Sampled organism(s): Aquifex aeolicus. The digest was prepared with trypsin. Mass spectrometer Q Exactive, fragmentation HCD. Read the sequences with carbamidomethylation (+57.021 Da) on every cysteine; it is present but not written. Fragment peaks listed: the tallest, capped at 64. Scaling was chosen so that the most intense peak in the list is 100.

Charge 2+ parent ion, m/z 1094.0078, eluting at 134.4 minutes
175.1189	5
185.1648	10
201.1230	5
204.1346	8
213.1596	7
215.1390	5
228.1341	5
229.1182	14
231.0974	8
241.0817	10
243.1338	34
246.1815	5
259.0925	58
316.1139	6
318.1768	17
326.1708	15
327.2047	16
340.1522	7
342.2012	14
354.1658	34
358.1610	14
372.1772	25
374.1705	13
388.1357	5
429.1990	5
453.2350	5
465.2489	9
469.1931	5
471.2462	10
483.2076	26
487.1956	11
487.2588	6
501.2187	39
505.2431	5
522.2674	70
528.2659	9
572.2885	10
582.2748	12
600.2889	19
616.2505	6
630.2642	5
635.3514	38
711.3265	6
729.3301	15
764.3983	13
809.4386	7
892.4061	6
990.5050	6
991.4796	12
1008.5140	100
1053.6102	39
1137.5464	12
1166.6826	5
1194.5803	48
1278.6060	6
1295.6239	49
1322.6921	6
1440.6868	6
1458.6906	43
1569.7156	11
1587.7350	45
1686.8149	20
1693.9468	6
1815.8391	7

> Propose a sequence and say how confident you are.
EEIEVEYTGEPFEIGFNGK 0.99

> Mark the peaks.
201.1230 int(EV-CO) | 204.1346 y(2) | 215.1390 int(EI-CO) | 229.1182 int(EV) | 231.0974 a(2) | 241.0817 b(2)-H2O | 243.1338 int(EI) | 259.0925 b(2) | 318.1768 y(3) | 340.1522 int(EVE-H2O) | 342.2012 int(IEV) | 354.1658 b(3)-H2O | 358.1610 int(EVE) | 372.1772 b(3) | 374.1705 int(EPF) | 465.2489 y(4) | 471.2462 int(EIEV) | 483.2076 b(4)-H2O | 487.2588 int(PFEI) | 501.2187 b(4) | 505.2431 y(5)-NH3 | 522.2674 y(5) | 582.2748 b(5)-H2O | 600.2889 b(5) | 635.3514 y(6) | 711.3265 b(6)-H2O | 729.3301 b(6) | 764.3983 y(7) | 990.5050 y(9)-H2O | 991.4796 y(9)-NH3 | 1008.5140 y(9) | 1194.5803 y(11) | 1278.6060 y(12)-NH3 | 1295.6239 y(12) | 1440.6868 y(13)-H2O | 1458.6906 y(13) | 1569.7156 y(14)-H2O | 1587.7350 y(14) | 1686.8149 y(15) | 1815.8391 y(16)

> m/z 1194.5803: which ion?
mz=1194.5803; ion=y(11); description=the last 11 residues (GEPFEIGFNGK), charge 1+

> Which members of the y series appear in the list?
y2, y3, y4, y5, y6, y7, y9, y11, y12, y13, y14, y15 and y16.